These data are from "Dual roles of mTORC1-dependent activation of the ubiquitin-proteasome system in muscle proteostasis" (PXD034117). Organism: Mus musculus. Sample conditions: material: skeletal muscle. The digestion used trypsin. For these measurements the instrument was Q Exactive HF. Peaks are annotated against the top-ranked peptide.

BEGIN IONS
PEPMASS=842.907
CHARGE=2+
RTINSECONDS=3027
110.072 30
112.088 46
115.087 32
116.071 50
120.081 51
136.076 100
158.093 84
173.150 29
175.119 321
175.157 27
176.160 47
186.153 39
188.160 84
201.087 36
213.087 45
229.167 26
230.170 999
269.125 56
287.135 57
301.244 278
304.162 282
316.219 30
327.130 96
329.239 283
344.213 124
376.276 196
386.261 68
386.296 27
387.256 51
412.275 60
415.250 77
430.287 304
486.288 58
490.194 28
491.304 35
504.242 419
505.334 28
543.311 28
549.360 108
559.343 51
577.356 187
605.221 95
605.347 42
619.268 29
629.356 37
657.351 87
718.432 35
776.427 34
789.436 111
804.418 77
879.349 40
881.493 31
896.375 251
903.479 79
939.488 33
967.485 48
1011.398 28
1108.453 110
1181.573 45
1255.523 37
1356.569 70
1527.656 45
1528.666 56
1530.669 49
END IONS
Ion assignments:
* 175.12 = y(1) +R
* 304.16 = y(2) +E
* 504.24 = y(4) +AE
* 619.27 = y(5) +D
* 896.38 = y(7) +NY
* 1011.40 = y(8) +D
* 1108.45 = y(9) +P
* 1255.52 = y(10) +F
* 1356.57 = y(11) +T
* 329.24 = b(1) +[TMT6plex]-V
* 430.29 = b(2) +T
* 577.36 = b(3) +F
* 789.44 = b(5) +PD
* 903.48 = b(6) +N
* 1181.57 = b(8) +YD
* 158.09 = y(1)-NH3
* 287.14 = y(2)-NH3
* 879.35 = y(7)-NH3
* 412.28 = b(2)-H2O
* 559.34 = b(3)-H2O
* 301.24 = a(1)
* 549.36 = a(3)
* 201.09 = internal-AE
* 213.09 = internal-PD
* 327.13 = internal-PDN
* 490.19 = internal-PDNY
* 605.22 = internal-PDNYD
* 112.09 = immonium R-NH3
* 120.08 = immonium F
* 136.08 = immonium Y
* 230.17 = intact tag
Likeliest peptide: [TMT6plex]-VTFPDNYDAEER (very strong)
Calculated monoisotopic mass: 1683.7943 Da
Cleavages seen: 10 of 11
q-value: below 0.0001
Taxon: Mus musculus
Precursor neutral mass: 1683.799 Da
Residues whose order the peaks leave open: A9-E10
Further peaks fit a co-eluting peptide: [TMT6plex]-NAAGNFYINDK[TMT6plex], charge 2, m/z 842.96; its peaks: y(1) 376.28, b(2) 415.25, b(3) 486.29, y(2) 491.30, b(4) 543.31, y(3) 605.35, b(5) 657.35, y(4) 718.43, b(6) 804.42, y(5) 881.49, b(7) 967.49